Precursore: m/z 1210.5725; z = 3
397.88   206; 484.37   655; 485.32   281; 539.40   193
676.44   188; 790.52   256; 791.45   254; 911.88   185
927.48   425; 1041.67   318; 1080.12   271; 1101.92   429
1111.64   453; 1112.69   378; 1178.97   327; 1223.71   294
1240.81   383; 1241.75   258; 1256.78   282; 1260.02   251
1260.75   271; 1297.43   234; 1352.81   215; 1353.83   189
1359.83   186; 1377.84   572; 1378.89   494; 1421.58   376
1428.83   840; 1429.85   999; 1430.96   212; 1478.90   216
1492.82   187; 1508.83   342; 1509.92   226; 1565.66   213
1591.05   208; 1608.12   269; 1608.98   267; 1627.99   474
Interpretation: LRVDKNSWQEGDTYAC(+57.02)VVMHEALHNHYTQK
Reliability: strong
Modifications: carbamidomethylation on C16; Molecular formula: C157H237N47O49S2; Calculated monoisotopic mass: 3628.6940 Da; Matched intensity: 57%; Cleavages seen: 12 of 29; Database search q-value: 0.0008; Neutral mass: 3628.696 Da
Fragment assignments:
539.40 → y4
676.44 → y5
790.52 → y6
927.48 → y7
1111.64 → y9
1240.81 → y10
1377.84 → y11
1508.83 → y12
1101.92 → y18²⁺
484.37 → b4
1256.78 → b10
1428.83 → b12
1260.02 → b21²⁺
1627.99 → b27²⁺
1223.71 → y10-NH3
1359.83 → y11-H2O
485.32 → b4 iso1
1112.69 → y9 iso1
1241.75 → y10 iso1
1378.89 → y11 iso1

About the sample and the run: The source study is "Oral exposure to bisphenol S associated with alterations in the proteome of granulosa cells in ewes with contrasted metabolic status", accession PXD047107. The specimen is from Ovis aries. Experimental condition: strain: Ile-de-France; material: granulosa cells from preovulatory follicles; fraction: gel band 2. Digestion protease: trypsin. Spectrometer: LTQ Orbitrap Velos. MS2 resolution: low (0.5 m/z tolerance).